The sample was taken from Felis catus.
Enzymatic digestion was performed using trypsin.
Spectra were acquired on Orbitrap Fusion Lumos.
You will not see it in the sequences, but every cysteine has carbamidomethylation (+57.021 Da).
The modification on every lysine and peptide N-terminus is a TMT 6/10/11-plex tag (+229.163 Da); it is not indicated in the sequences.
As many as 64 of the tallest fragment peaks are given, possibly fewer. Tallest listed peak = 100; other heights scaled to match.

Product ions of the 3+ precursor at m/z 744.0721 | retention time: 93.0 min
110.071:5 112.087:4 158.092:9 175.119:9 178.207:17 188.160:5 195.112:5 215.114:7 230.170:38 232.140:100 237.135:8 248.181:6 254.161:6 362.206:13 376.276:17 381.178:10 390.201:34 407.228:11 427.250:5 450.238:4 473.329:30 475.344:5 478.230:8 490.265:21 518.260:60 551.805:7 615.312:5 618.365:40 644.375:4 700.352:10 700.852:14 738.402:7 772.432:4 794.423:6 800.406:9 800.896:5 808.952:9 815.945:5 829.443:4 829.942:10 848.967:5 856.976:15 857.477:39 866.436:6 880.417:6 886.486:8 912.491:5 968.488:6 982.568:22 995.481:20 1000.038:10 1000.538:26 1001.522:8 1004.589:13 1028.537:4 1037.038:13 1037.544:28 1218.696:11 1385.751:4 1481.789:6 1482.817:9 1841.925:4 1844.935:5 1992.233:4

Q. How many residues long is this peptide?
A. A total of 18 residues.

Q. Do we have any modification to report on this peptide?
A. Nope.

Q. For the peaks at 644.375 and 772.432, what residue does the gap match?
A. The difference is 128.057, which corresponds to glutamine (Q), residue mass 128.059.

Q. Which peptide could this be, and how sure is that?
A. CQPPPGEPRPLQALLDGR [99%]

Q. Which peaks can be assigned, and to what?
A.
Imm-R-NH3 112.087
y1-NH3 158.092
y1 175.119
int. PP 195.112
y2-NH3 215.114
whole tag 230.170
y2 232.140
int. PR 254.161
a1 362.206
int. PPGE 381.178
b1 390.201
int. PPPGE 478.230
a2 490.265
b2 518.260
b3 615.312
y11++ 618.365
y6 644.375
precursor-NH3+++ 738.402
y7 772.432
b13++ 829.443
y16++ 856.976
b6 866.436
y17-NH3++ 912.491
y9 982.568
b7 995.481
b16++ 1000.038
b17++ 1028.537
y11-NH3 1218.696

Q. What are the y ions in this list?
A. y1, y2, y6, y7, y9, y11 and y16.

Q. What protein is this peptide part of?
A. Insulin-like growth factor-binding protein 3 (IGFBP3, A0ABI7X3Y3), residues 96 to 113.